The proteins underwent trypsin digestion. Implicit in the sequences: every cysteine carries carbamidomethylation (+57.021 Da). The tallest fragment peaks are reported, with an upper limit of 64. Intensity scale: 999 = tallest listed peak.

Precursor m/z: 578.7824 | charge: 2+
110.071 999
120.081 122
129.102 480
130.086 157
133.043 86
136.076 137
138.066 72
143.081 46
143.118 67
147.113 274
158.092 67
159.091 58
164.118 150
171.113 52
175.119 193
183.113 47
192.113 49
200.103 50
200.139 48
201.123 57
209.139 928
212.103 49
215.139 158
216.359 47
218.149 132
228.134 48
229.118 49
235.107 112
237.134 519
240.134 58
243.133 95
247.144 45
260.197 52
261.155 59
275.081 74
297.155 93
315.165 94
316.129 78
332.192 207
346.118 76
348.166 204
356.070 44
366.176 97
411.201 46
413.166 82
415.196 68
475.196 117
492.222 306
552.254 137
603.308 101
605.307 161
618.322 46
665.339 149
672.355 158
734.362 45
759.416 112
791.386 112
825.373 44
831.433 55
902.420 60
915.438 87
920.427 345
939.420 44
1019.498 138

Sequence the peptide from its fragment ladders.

In neutral form, the 2+ precursor at m/z 578.7824 has a mass of 1155.550 Da.

y ions read from the C-terminal end; the starting point is water plus a proton (19.018):
y1 147.113: +128.095 = K
y2 218.149: +71.036 = A
y3 332.192: +114.043 = N
y4 492.222: +160.030 = C(+57.02)
y5 605.307: +113.085 = L/I
y6 791.386: +186.079 = W
y8 1019.498: +228.112 = possibly D + L/I, or E + V, or M + P (order not shown)
Difference between MH+ and the last y ion: 137.06 = H

b ladder, read from the N-terminal end, beginning with a proton (1.007):
b ion 366.176: +365.169 = a gap (residues unknown)
b ion 552.254: +186.078 = W
b ion 665.339: +113.085 = L/I
b ion 825.373: +160.034 = C(+57.02)
b ion 939.420: +114.047 = N
Going from the last b ion to the whole peptide (MH+ minus water): 199.13 = possibly A + K (order not shown)

What the steps support is H[228.112]WLCNAK; they leave the rest open. L = Leu or Ile.

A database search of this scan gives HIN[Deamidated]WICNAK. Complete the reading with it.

228.112: IN[Deamidated], 228.111 by calculation
Calculated mass 1155.550 Da; observed 1155.550 Da.

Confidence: highly likely, 95%
Fragment annotation: 110.071 immonium H | 129.102 y(1)-H2O | 130.086 y(1)-NH3 | 133.043 immonium C(cam) | 147.113 y(1) | 159.091 immonium W | 200.139 y(2)-H2O | 201.123 y(2)-NH3 | 218.149 y(2) | 315.165 y(3)-NH3 | 332.192 y(3) | 346.118 int CNA | 348.166 b(3)-H2O | 366.176 b(3) | 415.196 int IN[Deamidated]W | 475.196 y(4)-NH3 | 492.222 y(4) | 552.254 b(4) | 605.307 y(5) | 665.339 b(5) | 791.386 y(6) | 825.373 b(6) | 939.420 b(7) | 1019.498 y(8)